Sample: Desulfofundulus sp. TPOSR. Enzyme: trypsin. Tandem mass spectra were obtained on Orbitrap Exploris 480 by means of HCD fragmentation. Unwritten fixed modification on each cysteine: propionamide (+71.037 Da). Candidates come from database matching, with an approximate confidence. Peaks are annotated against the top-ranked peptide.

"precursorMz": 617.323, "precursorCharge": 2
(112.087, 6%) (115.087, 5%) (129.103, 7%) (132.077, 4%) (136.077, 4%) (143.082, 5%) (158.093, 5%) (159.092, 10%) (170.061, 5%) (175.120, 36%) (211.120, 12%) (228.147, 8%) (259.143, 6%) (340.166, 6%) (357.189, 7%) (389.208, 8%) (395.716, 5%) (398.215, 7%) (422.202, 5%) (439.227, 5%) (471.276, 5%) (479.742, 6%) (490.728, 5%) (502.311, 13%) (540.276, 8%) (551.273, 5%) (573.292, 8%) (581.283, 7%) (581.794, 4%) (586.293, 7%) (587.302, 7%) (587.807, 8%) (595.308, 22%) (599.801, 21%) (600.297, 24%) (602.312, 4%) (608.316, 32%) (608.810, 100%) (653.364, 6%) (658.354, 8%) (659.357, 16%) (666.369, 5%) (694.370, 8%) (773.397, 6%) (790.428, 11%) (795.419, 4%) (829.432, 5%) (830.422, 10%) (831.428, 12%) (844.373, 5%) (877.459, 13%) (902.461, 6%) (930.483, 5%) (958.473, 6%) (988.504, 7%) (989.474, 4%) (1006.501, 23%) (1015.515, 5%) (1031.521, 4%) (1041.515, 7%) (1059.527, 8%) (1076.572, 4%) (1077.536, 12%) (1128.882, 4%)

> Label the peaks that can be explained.
608.810 p-NH3++
175.120 y1+
608.316 p-H2O++
1006.501 y8+
877.459 y7+
211.120 b2-NH3+
790.428 y6+
228.147 b2+
1059.527 b9+
540.276 y4+
573.292 y9-NH3++
389.208 b7-H2O++
694.370 b6+
357.189 b3+
581.283 b5+
988.504 y8-H2O+
398.215 b7++
1041.515 b9-H2O+
259.143 y2-NH3+
773.397 y6-NH3+
958.473 b8+
653.364 y5+
479.742 b8++
112.087 immonium R-NH3
340.166 b3-NH3+
422.202 y3-NH3+
439.227 y3+
930.483 a8+
395.716 y6++
158.093 y1-NH3+
666.369 a6+
795.419 b7+
989.474 y8-NH3+
581.794 y9++
136.077 immonium Y

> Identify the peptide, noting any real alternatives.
{"ARESHLTYTR": "near certain, 99%"}

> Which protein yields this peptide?
Uncharacterized conserved protein, DUF1015 family (SAMN02745219_02445, A0A1M6IWM8, Desulfofundulus thermosubterraneus), residues 384 to 393.

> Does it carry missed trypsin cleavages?
1, located after R2.

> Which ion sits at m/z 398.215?
The peak at m/z 398.215 comes from b7++, that is, the first 7 residues (ARESHLT), charge 2+.